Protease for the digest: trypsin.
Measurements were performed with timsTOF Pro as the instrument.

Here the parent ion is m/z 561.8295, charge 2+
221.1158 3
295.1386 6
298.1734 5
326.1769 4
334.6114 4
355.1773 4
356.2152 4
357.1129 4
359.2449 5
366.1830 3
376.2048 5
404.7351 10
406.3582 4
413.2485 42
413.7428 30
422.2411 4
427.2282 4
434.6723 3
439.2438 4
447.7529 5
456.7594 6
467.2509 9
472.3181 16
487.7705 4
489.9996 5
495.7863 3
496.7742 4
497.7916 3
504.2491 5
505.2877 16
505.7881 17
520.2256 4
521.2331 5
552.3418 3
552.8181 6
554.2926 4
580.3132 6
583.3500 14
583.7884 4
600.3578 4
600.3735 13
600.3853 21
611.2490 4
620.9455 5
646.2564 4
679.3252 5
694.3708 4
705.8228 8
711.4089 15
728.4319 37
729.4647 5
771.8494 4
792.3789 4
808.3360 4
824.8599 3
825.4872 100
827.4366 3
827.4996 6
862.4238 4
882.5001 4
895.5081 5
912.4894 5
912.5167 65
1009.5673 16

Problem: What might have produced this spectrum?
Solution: LPSPQQLLAR
Conf.: 0.99

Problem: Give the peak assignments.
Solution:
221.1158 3 ?
295.1386 6 ?
298.1734 5 b3
326.1769 4 ?
334.6114 4 ?
355.1773 4 ?
356.2152 4 ?
357.1129 4 ?
359.2449 5 ?
366.1830 3 ?
376.2048 5 ?
404.7351 10 y7-NH3++
406.3582 4 ?
413.2485 42 y7++
413.7428 30 ?
422.2411 4 ?
427.2282 4 ?
434.6723 3 ?
439.2438 4 ?
447.7529 5 y8-H2O++
456.7594 6 y8++
467.2509 9 ?
472.3181 16 y4
487.7705 4 ?
489.9996 5 ?
495.7863 3 ?
496.7742 4 y9-NH3++
497.7916 3 ?
504.2491 5 ?
505.2877 16 y9++
505.7881 17 y9++ isotope
520.2256 4 ?
521.2331 5 ?
552.3418 3 ?
552.8181 6 prec-H2O++
554.2926 4 ?
580.3132 6 ?
583.3500 14 y5-NH3
583.7884 4 ?
600.3578 4 ?
600.3735 13 ?
600.3853 21 y5
611.2490 4 ?
620.9455 5 ?
646.2564 4 ?
679.3252 5 ?
694.3708 4 ?
705.8228 8 ?
711.4089 15 y6-NH3
728.4319 37 y6
729.4647 5 ?
771.8494 4 ?
792.3789 4 ?
808.3360 4 ?
824.8599 3 ?
825.4872 100 y7
827.4366 3 ?
827.4996 6 ?
862.4238 4 ?
882.5001 4 ?
895.5081 5 ?
912.4894 5 ?
912.5167 65 y8
1009.5673 16 y9

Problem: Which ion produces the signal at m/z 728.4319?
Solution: The peak at m/z 728.4319 comes from y6, that is, the last 6 residues (QQLLAR), charge 1+.

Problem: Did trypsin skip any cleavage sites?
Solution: The peptide contains none.